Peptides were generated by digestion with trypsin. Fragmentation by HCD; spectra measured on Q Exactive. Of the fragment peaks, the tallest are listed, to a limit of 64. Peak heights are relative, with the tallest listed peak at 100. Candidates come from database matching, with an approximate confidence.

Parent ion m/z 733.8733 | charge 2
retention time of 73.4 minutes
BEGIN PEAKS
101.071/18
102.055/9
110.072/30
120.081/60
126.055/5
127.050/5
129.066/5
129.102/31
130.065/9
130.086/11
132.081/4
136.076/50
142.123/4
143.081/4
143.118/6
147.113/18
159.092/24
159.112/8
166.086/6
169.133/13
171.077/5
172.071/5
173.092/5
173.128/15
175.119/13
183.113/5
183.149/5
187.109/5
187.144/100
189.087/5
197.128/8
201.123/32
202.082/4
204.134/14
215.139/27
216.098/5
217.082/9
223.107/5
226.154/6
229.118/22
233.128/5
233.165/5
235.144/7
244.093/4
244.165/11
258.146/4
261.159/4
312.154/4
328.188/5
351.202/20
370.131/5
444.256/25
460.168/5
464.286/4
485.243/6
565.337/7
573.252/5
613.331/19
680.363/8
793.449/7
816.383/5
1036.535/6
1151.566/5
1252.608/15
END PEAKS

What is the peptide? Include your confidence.
TITDDQLDTIFGK
Assignment confidence: 99%
Could also be: none

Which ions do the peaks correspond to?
{"a2+": 187.144, "imm. F": 120.081, "y1-H2O+": 129.102, "b2+": 215.139, "y3+": 351.202, "y1+": 147.113, "imm. Q": 101.071, "y11+": 1252.608, "y2+": 204.134, "y1-NH3+": 130.086, "b2-H2O+": 197.128, "y6+": 680.363, "y7+": 793.449, "y5+": 565.337, "y9+": 1036.535, "y10+": 1151.566, "internal-TDDQ": 460.168, "y2-NH3+": 187.109, "y4+": 464.286}